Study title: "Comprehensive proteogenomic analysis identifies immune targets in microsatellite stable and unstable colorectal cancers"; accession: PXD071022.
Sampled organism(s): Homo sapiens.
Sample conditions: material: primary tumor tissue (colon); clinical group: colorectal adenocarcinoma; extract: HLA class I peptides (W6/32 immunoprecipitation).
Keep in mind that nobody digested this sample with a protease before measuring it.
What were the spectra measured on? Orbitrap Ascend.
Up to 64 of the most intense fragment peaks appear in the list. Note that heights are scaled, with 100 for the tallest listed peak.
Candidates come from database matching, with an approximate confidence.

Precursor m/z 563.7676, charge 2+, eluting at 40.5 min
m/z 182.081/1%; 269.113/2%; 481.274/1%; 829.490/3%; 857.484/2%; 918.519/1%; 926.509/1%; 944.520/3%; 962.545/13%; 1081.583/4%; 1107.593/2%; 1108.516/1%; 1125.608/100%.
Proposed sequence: QQWTGTRSY, 0.90
Molecular formula: C49H71N15O16
Error: +0.3 ppm
Share of listed intensity explained: 2%
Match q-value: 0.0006
Organism: Homo sapiens
Observed mass: 1125.521 Da
Order not fixed by the main ion series: Q1-R7
Assigned peaks:
* 182.081 = y1+
* 269.113 = y2+